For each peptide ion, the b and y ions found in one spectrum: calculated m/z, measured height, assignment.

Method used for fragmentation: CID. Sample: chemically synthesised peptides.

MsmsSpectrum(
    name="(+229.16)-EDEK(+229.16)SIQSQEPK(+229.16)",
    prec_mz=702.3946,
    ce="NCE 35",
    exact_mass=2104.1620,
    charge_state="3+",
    mzs=[359.213, 376.276, 473.328, 474.240, 480.774, 524.290, 580.832, 602.371, 603.282, 644.861, 688.377, 730.430, 751.951, 752.406, 816.472, 817.462, 865.454, 873.986, 945.520, 960.540, 1047.572, 1058.604, 1145.636, 1160.656, 1288.715, 1632.848],
    intensities=[5, 7, 73, 35, 6, 18, 24, 8, 10, 44, 9, 5, 10, 31, 100, 50, 5, 10, 12, 2, 1, 2, 2, 4, 2, 4],
    assignment=["b1", "y1", "y2", "b2", "b4 2+", "b5 2+", "b6 2+", "y3", "b3", "b7 2+", "b8 2+", "y4", "y9 2+", "b9 2+", "y10 2+", "y5", "b11 2+", "y11 2+", "y6", "b4", "b5", "y7", "y8", "b6", "b7", "b10"]
)

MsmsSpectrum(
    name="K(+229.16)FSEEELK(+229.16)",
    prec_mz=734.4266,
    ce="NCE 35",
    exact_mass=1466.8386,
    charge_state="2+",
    mzs=[376.276, 489.360, 490.250, 505.334, 546.792, 555.798, 592.366, 618.402, 721.408, 747.445, 850.451, 876.488, 963.520, 979.493, 1092.578, 1110.588],
    intensities=[70, 100, 24, 33, 5, 6, 8, 50, 56, 43, 41, 11, 41, 89, 56, 25],
    assignment=["y1", "y2", "b6 2+", "b2", "b7 2+", "y7 2+", "b3", "y3", "b4", "y4", "b5", "y5", "y6", "b6", "b7", "y7"]
)

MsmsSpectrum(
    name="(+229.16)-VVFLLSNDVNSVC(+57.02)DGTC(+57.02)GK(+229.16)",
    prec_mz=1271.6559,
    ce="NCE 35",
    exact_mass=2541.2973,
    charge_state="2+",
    mzs=[376.276, 428.307, 433.297, 575.375, 593.328, 688.460, 694.376, 751.397, 801.544, 866.424, 871.388, 888.576, 984.472, 1002.619, 1026.455, 1107.540, 1117.646, 1125.523, 1212.555, 1216.714, 1326.598, 1330.757, 1417.789, 1425.666, 1516.857, 1540.693, 1654.736, 1676.888, 1741.768, 1791.915, 1848.936, 1854.852, 1949.984, 1967.936],
    intensities=[2, 17, 7, 36, 10, 47, 4, 100, 47, 13, 1, 21, 9, 9, 47, 1, 55, 15, 26, 33, 40, 18, 12, 45, 13, 18, 22, 8, 52, 45, 2, 19, 6, 7],
    assignment=["y1", "b2", "y2", "b3", "y3", "b4", "y4", "y5", "b5", "y6", "y14 2+", "b6", "y16 2+", "b7", "y7", "y18 2+", "b8", "y8", "y9", "b9", "y10", "b10", "b11", "y11", "b12", "y12", "y13", "b13", "y14", "b14", "b15", "y15", "b16", "y16"]
)

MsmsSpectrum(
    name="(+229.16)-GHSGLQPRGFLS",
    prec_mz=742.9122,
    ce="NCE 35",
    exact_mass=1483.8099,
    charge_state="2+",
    mzs=[287.192, 405.227, 424.251, 511.283, 531.804, 560.315, 568.304, 599.820, 633.849, 676.378, 681.388, 690.391, 804.436, 809.447, 906.500, 917.520, 974.542, 1061.574, 1062.601, 1198.633],
    intensities=[4, 4, 7, 5, 14, 4, 22, 1, 30, 58, 15, 100, 5, 42, 1, 3, 11, 12, 8, 5],
    assignment=["b1", "b6 2+", "b2", "b3", "b8 2+", "b9 2+", "b4", "y11 2+", "b10 2+", "y6", "b5", "b11 2+", "y7", "b6", "b7", "y8", "y9", "y10", "b8", "y11"]
)

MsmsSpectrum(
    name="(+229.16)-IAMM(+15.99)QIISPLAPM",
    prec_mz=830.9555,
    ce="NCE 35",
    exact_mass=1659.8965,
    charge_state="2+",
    mzs=[247.111, 318.148, 343.254, 528.285, 615.317, 692.367, 728.401, 820.426, 933.510, 1046.594, 1133.626, 1343.763, 1414.800],
    intensities=[24, 7, 3, 28, 34, 7, 10, 3, 17, 69, 83, 10, 100],
    assignment=["y2", "y3", "b1", "y5", "y6", "b4", "y7", "b5", "b6", "b7", "b8", "b10", "b11"]
)

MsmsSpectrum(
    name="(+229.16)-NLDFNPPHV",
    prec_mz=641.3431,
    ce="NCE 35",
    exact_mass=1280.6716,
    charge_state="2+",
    mzs=[255.145, 344.213, 352.198, 449.251, 457.297, 563.294, 572.324, 582.804, 710.362, 719.393, 825.389, 833.435, 930.488, 938.473, 1027.541],
    intensities=[10, 2, 9, 53, 7, 3, 28, 73, 12, 8, 1, 100, 11, 1, 2],
    assignment=["y2", "b1", "y3", "y4", "b2", "y5", "b3", "b8 2+", "y6", "b4", "y7", "b5", "b6", "y8", "b7"]
)

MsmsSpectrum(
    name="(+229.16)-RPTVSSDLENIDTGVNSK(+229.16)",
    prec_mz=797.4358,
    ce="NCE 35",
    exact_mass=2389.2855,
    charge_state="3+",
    mzs=[376.276, 386.271, 417.748, 463.308, 475.261, 486.769, 531.803, 543.311, 577.351, 588.825, 607.833, 653.346, 664.854, 676.419, 683.440, 709.888, 721.396, 733.441, 767.402, 770.472, 778.910, 829.433, 834.488, 857.944, 907.478, 949.515, 954.492, 964.500, 972.531, 1003.018, 1008.016, 1062.599, 1085.615, 1176.642, 1214.658, 1328.701, 1418.769, 1441.785],
    intensities=[22, 4, 2, 10, 2, 34, 4, 6, 34, 2, 22, 6, 40, 14, 8, 6, 34, 30, 10, 26, 100, 16, 26, 24, 34, 30, 4, 12, 2, 2, 6, 4, 8, 8, 4, 4, 6, 4],
    assignment=["y1", "b1", "y6 2+", "y2", "y7 2+", "b7 2+", "y8 2+", "b8 2+", "y3", "y9 2+", "b9 2+", "y10 2+", "b10 2+", "y4", "b4", "y11 2+", "b11 2+", "y5", "y12 2+", "b5", "b12 2+", "b13 2+", "y6", "b14 2+", "b15 2+", "y7", "y16 2+", "b16 2+", "b7", "y17 2+", "b17 2+", "y8", "b8", "y9", "b9", "b10", "y11", "b11"]
)

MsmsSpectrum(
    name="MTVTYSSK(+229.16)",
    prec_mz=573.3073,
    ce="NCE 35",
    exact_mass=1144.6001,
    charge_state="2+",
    mzs=[233.095, 332.164, 357.205, 376.276, 407.729, 433.212, 457.263, 463.308, 507.787, 550.340, 596.275, 683.307, 713.403, 770.339, 814.451, 913.519, 1014.567],
    intensities=[3, 3, 2, 34, 2, 14, 9, 35, 3, 100, 11, 8, 35, 6, 32, 5, 1],
    assignment=["b2", "b3", "y4 2+", "y1", "y5 2+", "b4", "y6 2+", "y2", "y7 2+", "y3", "b5", "b6", "y4", "b7", "y5", "y6", "y7"]
)